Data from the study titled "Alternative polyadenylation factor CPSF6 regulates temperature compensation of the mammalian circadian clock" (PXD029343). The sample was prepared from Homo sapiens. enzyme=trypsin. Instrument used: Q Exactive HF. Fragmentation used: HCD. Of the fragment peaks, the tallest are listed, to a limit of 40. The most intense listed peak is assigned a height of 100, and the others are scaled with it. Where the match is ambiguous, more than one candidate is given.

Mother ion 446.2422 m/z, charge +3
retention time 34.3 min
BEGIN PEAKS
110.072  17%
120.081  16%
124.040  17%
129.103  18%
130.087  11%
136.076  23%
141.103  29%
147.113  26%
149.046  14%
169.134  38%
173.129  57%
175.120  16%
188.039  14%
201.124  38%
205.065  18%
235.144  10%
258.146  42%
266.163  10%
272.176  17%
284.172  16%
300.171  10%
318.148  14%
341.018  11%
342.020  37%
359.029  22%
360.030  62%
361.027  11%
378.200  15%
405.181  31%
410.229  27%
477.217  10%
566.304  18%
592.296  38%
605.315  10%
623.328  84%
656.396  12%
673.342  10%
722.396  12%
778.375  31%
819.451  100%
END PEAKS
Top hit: ISLGM[Oxidation]PVGPNAHK [high]
Formula: C58H97N17O17S
Precursor error: +5.9 ppm
Neutral mass: 1335.705 Da
Order not fixed by the main ion series: I1-S2, L3-M5, P9-A11
Assigned peaks:
110.072: immonium H
129.103: y1-H2O+
130.087: y1-NH3+
147.113: y1+
173.129: a2+
201.124: b2+
205.065: internal-GM[Oxidation]
258.146: internal-SLG
266.163: y2-H2O+
284.172: y2+
318.148: internal-LGM[Oxidation]
405.181: internal-SLGM[Oxidation]
410.229: y8++
566.304: y5+
623.328: y6+
722.396: y7+
819.451: y8+